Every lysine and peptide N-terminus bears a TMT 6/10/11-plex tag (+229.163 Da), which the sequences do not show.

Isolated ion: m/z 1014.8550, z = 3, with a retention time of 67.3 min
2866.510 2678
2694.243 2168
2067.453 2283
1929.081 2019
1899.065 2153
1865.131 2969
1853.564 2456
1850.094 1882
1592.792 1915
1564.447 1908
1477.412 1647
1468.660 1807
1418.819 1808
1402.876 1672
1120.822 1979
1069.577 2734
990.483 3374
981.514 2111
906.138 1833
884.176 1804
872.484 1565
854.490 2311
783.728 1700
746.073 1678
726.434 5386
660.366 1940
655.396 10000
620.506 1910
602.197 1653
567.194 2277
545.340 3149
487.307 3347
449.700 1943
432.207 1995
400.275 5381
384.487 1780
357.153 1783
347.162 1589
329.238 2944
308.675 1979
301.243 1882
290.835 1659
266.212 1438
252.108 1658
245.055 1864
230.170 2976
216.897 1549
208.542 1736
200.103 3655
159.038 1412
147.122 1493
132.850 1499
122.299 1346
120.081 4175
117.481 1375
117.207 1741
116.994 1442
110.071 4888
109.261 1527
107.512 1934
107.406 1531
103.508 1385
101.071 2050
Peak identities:
101.07  Imm-Q
110.07  Imm-H
120.08  Imm-F
230.17  whole tag
301.24  a1
329.24  b1
400.28  b2
487.31  b3
545.34  y5
655.40  b5
660.37  y6
726.43  b6
854.49  b7
981.51  b9-NH3
990.48  y10
1069.58  b10
Shortlist: {"VASPAAQSGAIFMVIENHGASDDRLVSA": "90%"}
PTMs: only the fixed ones; Precursor error: -0.4 ppm; Organism: Cereibacter sphaeroides; Precursor neutral mass: 3041.543 Da; Termini: one end was not made by the enzyme; Residues whose order the peaks leave open: P4-A5, S8-A10, I11-H18, G19-D22, R24-A28

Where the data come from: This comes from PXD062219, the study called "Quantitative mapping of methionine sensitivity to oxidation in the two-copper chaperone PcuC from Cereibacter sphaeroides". The sample originates from Cereibacter sphaeroides. Conditions of this sample: material: purified recombinant protein (PcuC). Protease for the digest: trypsin. Data acquired on Q Exactive.